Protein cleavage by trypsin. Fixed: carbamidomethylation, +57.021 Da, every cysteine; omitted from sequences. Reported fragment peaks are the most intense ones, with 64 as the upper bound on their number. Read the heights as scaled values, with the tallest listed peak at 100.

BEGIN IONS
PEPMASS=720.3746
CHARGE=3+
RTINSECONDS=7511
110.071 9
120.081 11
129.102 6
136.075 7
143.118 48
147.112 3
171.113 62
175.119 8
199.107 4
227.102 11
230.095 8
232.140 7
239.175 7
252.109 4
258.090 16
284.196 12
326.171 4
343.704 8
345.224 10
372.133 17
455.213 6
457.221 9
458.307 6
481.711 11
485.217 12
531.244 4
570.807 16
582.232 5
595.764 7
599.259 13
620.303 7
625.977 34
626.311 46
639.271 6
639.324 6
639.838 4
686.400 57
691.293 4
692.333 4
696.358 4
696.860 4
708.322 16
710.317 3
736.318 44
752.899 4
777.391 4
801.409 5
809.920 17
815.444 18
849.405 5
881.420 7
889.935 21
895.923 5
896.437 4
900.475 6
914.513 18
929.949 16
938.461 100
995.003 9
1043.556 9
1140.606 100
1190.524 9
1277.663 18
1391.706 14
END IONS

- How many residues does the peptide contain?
  The peptide is 19 residues long.

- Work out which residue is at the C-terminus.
  Arginine [R].

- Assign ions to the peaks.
  y1: 175.12
y2: 232.14
y3: 345.22
y4: 458.31
y6: 686.40
y6^2+: 343.70
y7: 815.44
y8: 914.51
y9: 1043.56
y10: 1140.61
y10^2+: 570.81
y11: 1277.66
y12: 1391.71
y12^2+: 696.36
y13^2+: 752.90
y14^2+: 809.92
y15^2+: 889.94
y16^2+: 938.46
y16^3+: 625.98
y17^2+: 995.00
b2: 171.11
b3: 284.20
y14-NH3^2+: 801.41
y15-NH3^2+: 881.42
y16-NH3^2+: 929.95
a2: 143.12
int PE-CO: 199.11
int PE: 227.10
int PC-CO: 230.10
int NH: 252.11
int PC: 258.09
int PEV: 326.17
int PCN: 372.13
int PEVE: 455.21
int IPCN: 485.22
int PCNIN: 599.26
int PCNINH: 736.32
Imm-H: 110.07
y16^3+ isotope: 626.31
y12^2+ isotope: 696.86

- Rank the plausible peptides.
  - AVIPCNINHPEVEPMIIGR [99%]